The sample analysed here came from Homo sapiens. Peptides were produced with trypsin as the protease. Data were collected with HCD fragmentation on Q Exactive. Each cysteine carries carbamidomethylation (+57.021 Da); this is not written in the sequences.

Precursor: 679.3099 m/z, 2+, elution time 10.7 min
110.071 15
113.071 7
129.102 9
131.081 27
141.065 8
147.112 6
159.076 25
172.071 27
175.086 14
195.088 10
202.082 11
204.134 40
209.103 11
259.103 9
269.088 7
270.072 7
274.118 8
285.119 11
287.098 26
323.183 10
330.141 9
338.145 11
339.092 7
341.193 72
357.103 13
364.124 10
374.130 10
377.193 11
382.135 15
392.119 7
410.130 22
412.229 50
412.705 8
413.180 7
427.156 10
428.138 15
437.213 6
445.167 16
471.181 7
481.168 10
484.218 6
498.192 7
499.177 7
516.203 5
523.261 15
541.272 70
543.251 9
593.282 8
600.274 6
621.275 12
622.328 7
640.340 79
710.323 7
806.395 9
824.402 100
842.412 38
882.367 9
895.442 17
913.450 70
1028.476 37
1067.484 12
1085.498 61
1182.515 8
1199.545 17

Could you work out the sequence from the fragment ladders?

Precursor record: m/z 679.3099 | charge 2+ | neutral mass 1356.605 Da.

y series, C-terminal end first, starting from the mass of water plus a proton (19.018):
y1 147.112: +128.094 = K
y2 204.134: +57.022 = G
y3 341.193: +137.059 = H
y4 412.229: +71.036 = A
y5 541.272: +129.043 = E
y6 640.340: +99.068 = V
y(n) 842.412: +202.072 = perhaps A + M, or D + S (order unknown)
y(n) 913.450: +71.038 = A
y(n) 1028.476: +115.026 = D
y(n) 1085.498: +57.022 = G
y(n) 1199.545: +114.047 = N
Between the last y ion and the whole peptide (MH+): 158.07 = perhaps A + S, or G + T (order unknown)

b series, reading in from the N-terminus, initial value a proton (1.007):
b2 159.076: +158.069 = perhaps A + S, or G + T (order unknown)
b4 330.141: +171.065 = perhaps G + N (order unknown)
b5 445.167: +115.026 = D
b6 516.203: +71.036 = A

Reading, N- to C-terminus: {158.069}NGDA{202.072}VEAHGK (unresolved stretches are given as masses).

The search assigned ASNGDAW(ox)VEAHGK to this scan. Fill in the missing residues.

Gap 158.069 -> AS (158.069)
Gap 202.072 -> W(ox) (202.074)
Whole peptide: calculated 1356.606 Da, measured 1356.605.

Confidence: 0.90
Interpreted peaks: 110.071 imm H, 129.102 y1-18, 131.081 a2, 141.065 b2-18, 147.112 y1, 159.076 b2, 172.071 internal NG, 195.088 internal HG, 202.082 internal SN, 204.134 y2, 209.103 internal AH, 259.103 internal SNG, 274.118 internal AW(ox), 287.098 internal NGD, 323.183 y3-18, 330.141 b4, 338.145 internal EAH, 341.193 y3, 374.130 internal SNGD, 412.229 y4, 412.705 y7-18(2+), 427.156 b5-18, 428.138 b5-17, 437.213 internal VEAH, 445.167 b5, 498.192 b6-18, 499.177 b6-17, 516.203 b6, 523.261 y5-18, 541.272 y5, 543.251 y10(2+), 600.274 y11(2+), 622.328 y6-18, 640.340 y6, 824.402 y7-18, 842.412 y7, 895.442 y8-18, 913.450 y8, 1028.476 y9, 1067.484 y10-18, 1085.498 y10, 1182.515 y11-17, 1199.545 y11